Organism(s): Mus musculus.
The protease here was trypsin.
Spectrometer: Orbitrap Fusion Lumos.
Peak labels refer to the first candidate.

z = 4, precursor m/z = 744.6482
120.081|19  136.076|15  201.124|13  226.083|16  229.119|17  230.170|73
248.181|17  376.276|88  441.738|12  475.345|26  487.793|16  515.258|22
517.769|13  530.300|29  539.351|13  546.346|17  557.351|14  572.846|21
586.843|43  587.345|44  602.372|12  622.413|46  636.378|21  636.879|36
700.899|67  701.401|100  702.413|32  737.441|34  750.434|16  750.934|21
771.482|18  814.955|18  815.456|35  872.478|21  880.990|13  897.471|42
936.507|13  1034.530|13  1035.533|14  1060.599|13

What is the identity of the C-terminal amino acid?
Lysine, i.e. K.

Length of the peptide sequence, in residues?
21 residues long.

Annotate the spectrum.
immonium F 120.081, immonium Y 136.076, VE-CO internal 201.124, VE internal 229.119, cleaved tag 230.170, y1 376.276, y2 475.345, y6 2+ 517.769, b7 2+ 530.300, b3-NH3 539.351, b8 2+ 586.843, b8 2+ 13C 587.345, y3 622.413, b9 2+ 636.378, b10 2+ 700.899, b10 2+ 13C 701.401, b4-NH3 702.413, y4 737.441, b11 2+ 750.434, b11 2+ 13C 750.934, b12 2+ 814.955, b12 2+ 13C 815.456, y5 897.471, y6 1034.530, y6 13C 1035.533

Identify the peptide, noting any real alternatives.
(tmt)-GRLYPWGIVEVENQAHC(cam)DFVK(tmt)
Chance of being right: 99%
Other candidates: none found

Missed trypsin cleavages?
No cut occurred after R2, so the count is 1.

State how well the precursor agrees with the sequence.
From the calculated m/z, 744.6455, an error of +3.6 ppm follows.